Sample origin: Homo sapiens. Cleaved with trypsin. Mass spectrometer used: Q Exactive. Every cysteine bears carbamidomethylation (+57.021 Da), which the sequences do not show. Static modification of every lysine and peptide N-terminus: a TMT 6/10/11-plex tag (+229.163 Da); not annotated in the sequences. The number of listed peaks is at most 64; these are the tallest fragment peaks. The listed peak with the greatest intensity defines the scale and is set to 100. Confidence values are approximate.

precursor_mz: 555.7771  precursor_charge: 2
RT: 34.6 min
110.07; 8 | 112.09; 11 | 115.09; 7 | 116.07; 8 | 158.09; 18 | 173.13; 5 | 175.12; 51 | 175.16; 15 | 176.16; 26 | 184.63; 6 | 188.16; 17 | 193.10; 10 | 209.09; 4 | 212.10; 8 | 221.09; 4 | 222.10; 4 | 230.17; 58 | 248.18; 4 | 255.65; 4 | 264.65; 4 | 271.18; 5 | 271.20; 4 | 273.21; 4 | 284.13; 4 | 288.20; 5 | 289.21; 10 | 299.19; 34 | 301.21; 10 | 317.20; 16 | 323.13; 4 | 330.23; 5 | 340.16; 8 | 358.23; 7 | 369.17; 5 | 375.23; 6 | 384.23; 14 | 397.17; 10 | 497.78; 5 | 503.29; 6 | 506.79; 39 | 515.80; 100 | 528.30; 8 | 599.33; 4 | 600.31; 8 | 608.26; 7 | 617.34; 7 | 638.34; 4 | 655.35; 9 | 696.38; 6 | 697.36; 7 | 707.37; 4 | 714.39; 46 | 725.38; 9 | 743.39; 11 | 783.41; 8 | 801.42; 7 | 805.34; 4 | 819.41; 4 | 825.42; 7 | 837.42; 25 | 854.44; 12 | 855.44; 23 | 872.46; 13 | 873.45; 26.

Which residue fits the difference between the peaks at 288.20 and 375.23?
The residue mass of serine (S) is 87.03, which matches the gap of 87.03.

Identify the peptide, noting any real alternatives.
1. S[Phospho]PNQSLR (0.99)

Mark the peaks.
y1 175.12, y2 288.20, y3 375.23, y4 503.29, y5 617.34, y6 714.39, b1 397.17, b3 608.26, y1-NH3 158.09, y2-NH3 271.18, y5-NH3 600.31, y6-H2O 696.38, y6-NH3 697.36, b4-H3PO4 638.34, b5-H3PO4 725.38, b5-H2O 805.34, a1 369.17, precursor-H3PO4++ 506.79, int(PNQ) 340.16, imm R-NH3 112.09, intact tag 230.17

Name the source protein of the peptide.
RAD51-associated protein 1 (RAD51AP1, Q96B01), residues 327 to 333.

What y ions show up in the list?
y1, y2, y3, y4, y5 and y6.